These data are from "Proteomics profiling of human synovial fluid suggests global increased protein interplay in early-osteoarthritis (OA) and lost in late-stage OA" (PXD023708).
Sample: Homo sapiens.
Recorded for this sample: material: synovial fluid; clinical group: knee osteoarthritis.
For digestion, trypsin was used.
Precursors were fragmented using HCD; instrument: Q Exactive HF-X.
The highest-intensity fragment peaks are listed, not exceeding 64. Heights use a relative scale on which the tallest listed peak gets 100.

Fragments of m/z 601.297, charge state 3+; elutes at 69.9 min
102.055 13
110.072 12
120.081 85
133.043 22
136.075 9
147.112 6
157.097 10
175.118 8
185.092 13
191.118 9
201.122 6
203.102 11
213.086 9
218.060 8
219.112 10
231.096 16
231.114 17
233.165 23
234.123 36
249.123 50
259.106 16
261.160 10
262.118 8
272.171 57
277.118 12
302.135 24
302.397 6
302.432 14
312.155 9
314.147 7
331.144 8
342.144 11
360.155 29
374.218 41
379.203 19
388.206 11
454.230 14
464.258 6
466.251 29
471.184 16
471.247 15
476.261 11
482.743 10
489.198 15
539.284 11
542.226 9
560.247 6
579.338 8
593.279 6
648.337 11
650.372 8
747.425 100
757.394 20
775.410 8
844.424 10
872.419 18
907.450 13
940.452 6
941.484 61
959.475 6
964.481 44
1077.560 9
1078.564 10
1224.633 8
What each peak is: {"175.118": "y1 +R", "272.171": "y2 +P", "466.251": "y3 +H(cam)", "579.338": "y4 +I", "650.372": "y5 +A", "747.425": "y6 +P", "374.218": "y6++", "907.450": "y7 +C(cam)", "454.230": "y7++", "964.481": "y8 +G", "482.743": "y8++", "1077.560": "y9 +L", "539.284": "y9++", "1224.633": "y10 +F", "648.337": "y11++ +A", "277.118": "b2 +EF", "259.106": "b2-H2O", "360.155": "b3-H2O", "489.198": "b4-H2O", "102.055": "a1", "249.123": "a2", "191.118": "internal AF-CO", "203.102": "internal TE-CO", "213.086": "internal TE-H2O", "218.060": "internal GC(cam)", "219.112": "internal AF", "231.096": "internal TE", "233.165": "internal FL-CO", "261.160": "internal FL", "302.135": "internal TEA", "331.144": "internal LGC(cam)", "476.261": "internal PAIH(cam)", "110.072": "imm(H)", "120.081": "imm(F)", "133.043": "imm(C(cam))", "1078.564": "y9 13C"}
Peptide candidates:
* EFTEAFLGC(cam)PAIH(cam)PR: highly likely
Modifications: carbamidomethylation on C9 and carbamidomethylation on H13 | Chemical formula: C81H120N22O23S | Calculated mass: 1800.8617 Da | Cleavages seen: 12 of 14 | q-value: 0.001 | Measured neutral mass: 1800.869 Da